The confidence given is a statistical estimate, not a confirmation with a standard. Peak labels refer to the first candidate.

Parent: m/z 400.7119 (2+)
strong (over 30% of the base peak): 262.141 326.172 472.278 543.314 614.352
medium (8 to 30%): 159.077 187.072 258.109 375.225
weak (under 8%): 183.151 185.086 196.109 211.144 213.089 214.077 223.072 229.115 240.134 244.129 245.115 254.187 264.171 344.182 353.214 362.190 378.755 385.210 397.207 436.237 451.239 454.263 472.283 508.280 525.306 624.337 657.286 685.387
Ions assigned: y2 (262.141); y3 (375.225); y4 (472.278); y5 (543.314); y6 (614.352); y7 (685.387); b2 (187.072); b3 (258.109); y2-H2O (244.129); y2-NH3 (245.115); y4-H2O (454.263); y5-H2O (525.306); a2 (159.077); PL-CO internal (183.151); PL internal (211.144); AAP internal (240.134); PLD internal (326.172); APLD internal (397.207)
Proposed peptide: DAAAPLDK - confident
Molecular formula: C34H57N9O13
Calculated mass: 799.4076 Da
Mass error: +2.1 ppm
Share of listed intensity explained: 90%
Bonds covered: 6 of 7
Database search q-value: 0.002
Measured neutral mass: 799.409 Da
Peptide ends: one end was not made by the enzyme

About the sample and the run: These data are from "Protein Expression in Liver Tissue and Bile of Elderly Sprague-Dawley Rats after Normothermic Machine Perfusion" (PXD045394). The material is from Rattus norvegicus. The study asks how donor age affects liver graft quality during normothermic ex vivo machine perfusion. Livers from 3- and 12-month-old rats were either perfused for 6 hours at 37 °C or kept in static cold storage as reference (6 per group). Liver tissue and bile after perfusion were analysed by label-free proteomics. Experimental condition: strain: Sprague-Dawley; material: liver tissue. The protease used was trypsin. Data were collected on impact II.